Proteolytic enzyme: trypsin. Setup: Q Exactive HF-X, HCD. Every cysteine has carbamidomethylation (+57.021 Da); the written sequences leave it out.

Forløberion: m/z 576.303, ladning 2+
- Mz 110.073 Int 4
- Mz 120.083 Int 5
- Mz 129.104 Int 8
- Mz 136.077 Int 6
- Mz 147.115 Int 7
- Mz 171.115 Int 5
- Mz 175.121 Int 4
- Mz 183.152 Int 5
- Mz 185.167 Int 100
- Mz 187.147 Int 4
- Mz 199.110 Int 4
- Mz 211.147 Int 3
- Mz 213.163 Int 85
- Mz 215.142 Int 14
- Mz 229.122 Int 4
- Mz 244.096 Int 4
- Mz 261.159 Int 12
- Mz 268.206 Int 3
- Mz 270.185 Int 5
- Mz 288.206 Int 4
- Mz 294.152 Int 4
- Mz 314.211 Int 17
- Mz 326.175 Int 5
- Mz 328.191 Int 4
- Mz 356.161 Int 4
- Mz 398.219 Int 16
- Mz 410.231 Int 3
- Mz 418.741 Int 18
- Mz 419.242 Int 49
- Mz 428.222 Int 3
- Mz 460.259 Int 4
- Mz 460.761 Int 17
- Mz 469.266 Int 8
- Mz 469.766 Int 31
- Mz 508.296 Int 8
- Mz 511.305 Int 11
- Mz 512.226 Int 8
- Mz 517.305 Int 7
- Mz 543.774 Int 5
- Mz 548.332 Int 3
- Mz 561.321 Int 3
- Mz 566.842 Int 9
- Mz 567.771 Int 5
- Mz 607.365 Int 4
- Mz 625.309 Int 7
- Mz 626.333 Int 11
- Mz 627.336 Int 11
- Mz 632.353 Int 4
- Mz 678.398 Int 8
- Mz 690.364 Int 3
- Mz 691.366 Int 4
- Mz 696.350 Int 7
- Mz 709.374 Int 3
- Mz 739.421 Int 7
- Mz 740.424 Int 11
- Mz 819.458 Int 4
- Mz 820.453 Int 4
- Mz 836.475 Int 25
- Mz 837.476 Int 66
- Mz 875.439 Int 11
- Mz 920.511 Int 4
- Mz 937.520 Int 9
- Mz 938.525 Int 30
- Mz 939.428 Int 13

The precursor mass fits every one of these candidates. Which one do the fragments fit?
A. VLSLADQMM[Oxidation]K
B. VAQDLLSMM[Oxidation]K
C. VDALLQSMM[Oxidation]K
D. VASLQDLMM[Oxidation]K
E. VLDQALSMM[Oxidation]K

Answer: E

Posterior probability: 95%
Competing matches: VLDQALSM[Oxidation]MK (confidence 5%)
Assigned peaks under the best match:
129.104 → y(1)-H2O
147.115 → y(1)
185.167 → a(2)
213.163 → b(2)
294.152 → y(2)
328.191 → b(3)
428.222 → internal-LDQA
512.226 → y(4)
625.309 → y(5)
632.353 → y(6)-CH4SO
696.350 → y(6)
875.439 → y(8)-CH4SO
939.428 → y(8)
Likely also present: VLTPLDIHNK/2 at m/z 575.34, with y(2) 261.159, b(3) 314.211, y(3) 398.219, y(4) 511.305, y(5) 626.333, y(6) 739.421, y(7) 836.475, y(8) 937.520